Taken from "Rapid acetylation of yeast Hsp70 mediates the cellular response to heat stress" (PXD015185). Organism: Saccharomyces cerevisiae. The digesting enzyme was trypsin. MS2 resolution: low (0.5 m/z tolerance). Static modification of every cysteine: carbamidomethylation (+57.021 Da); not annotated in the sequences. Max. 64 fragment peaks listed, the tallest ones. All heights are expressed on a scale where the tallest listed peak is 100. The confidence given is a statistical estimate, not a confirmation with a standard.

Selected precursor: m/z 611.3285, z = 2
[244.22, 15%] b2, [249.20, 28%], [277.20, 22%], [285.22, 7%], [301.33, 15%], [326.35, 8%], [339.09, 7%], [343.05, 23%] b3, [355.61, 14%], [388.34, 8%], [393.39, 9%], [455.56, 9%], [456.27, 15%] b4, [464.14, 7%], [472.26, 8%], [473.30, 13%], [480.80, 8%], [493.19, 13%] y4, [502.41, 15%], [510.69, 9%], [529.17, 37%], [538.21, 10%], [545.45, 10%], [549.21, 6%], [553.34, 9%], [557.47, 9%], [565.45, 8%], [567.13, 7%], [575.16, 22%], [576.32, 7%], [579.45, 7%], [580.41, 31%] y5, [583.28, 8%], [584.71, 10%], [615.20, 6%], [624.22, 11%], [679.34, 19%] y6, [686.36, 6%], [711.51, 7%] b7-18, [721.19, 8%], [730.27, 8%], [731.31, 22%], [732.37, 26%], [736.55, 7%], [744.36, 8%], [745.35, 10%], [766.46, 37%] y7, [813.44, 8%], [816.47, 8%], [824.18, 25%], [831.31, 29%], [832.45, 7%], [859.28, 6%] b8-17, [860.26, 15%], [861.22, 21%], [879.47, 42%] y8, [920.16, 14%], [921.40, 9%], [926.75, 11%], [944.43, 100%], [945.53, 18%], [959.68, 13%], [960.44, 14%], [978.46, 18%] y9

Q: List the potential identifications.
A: DQVLSVSFAQK, probability 99%